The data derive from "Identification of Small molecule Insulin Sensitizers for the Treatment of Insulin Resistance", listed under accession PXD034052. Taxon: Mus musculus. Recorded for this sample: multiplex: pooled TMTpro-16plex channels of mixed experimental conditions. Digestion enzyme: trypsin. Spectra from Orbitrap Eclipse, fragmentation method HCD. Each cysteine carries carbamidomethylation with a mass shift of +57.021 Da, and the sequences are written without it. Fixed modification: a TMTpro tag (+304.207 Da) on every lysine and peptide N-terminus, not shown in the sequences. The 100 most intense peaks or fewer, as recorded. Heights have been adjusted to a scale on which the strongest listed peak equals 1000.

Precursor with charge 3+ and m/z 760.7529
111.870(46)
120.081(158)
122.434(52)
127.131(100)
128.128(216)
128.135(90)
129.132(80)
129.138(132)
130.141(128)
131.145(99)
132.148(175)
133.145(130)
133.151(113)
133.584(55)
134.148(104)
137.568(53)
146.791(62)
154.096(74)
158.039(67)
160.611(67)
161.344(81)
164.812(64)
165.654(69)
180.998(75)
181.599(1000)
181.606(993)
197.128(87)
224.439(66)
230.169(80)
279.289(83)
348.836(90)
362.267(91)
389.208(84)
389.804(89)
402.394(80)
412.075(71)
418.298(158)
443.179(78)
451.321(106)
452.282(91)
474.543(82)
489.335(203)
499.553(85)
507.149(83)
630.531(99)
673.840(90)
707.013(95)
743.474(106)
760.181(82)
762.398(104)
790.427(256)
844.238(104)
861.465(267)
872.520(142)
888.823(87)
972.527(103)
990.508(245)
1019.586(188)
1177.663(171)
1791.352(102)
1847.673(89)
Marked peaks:
  743.474 y6
  872.520 y7 +E
  1019.586 y8 +F
  1177.663 y10 +SA
  418.298 b1 +L
  489.335 b2 +A
  790.427 b5 +GED
  861.465 b6 +A
  990.508 b7 +E
  120.081 imm F
  127.131 reporter ion
  128.128 reporter ion
  128.135 reporter ion
  129.132 reporter ion
  129.138 reporter ion
  130.141 reporter ion
  131.145 reporter ion
  132.148 reporter ion
  133.145 reporter ion
  133.151 reporter ion
  134.148 reporter ion
Plausible peptides:
* LAGEDAEISAFELQTILR 0.99
Mods: only the fixed ones | Chemical formula: C95[13C]7H167N23[15N]2O33 | Calculated mass: 2279.2334 Da | Precursor mass error: +1.5 ppm | Matched intensity: 39% | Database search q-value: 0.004 | Precursor neutral mass: 2279.237 Da | Residues whose order the peaks leave open: G3-D5, S9-A10, L13-R18